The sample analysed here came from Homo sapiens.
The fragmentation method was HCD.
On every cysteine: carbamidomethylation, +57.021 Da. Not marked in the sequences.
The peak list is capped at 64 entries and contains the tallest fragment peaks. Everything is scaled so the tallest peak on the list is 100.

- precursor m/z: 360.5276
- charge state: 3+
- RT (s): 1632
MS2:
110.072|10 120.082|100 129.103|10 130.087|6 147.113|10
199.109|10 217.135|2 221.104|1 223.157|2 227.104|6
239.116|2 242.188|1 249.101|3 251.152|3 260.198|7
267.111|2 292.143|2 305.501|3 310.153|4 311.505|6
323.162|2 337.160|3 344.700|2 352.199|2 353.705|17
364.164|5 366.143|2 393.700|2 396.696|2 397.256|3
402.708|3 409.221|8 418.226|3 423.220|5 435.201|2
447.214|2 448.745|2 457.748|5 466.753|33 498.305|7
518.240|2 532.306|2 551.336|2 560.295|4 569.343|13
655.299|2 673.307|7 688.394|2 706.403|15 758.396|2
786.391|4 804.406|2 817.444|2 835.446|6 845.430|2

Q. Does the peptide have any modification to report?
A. No, nothing to report.

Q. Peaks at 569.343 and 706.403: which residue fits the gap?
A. They sit 137.060 apart, and that matches histidine (H) (residue mass 137.059).

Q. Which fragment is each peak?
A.
147.113  y_1
260.198  y_2
397.256  y_3
498.305  y_4
569.343  y_5
706.403  y_6
353.705  y_6²⁺
835.446  y_7
418.226  y_7²⁺
466.753  y_8²⁺
311.505  y_8³⁺
129.103  y_1-H2O
130.087  y_1-NH3
242.188  y_2-H2O
551.336  y_5-H2O
688.394  y_6-H2O
344.700  y_6-H2O²⁺
409.221  y_7-H2O²⁺
457.748  y_8-H2O²⁺
217.135  a_2
199.109  int. PE-CO
221.104  int. TH-H2O
223.157  int. HL-CO
227.104  int. PE
239.116  int. TH
249.101  int. EH-H2O
251.152  int. HL
267.111  int. EH
292.143  int. HAT-H2O
310.153  int. HAT
352.199  int. THL
364.164  int. PEH
435.201  int. PEHA
447.214  int. HATH
673.307  int. PEHATH
110.072  imm H
120.082  imm F

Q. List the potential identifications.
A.
- FPEHATHLK (prob. 99%)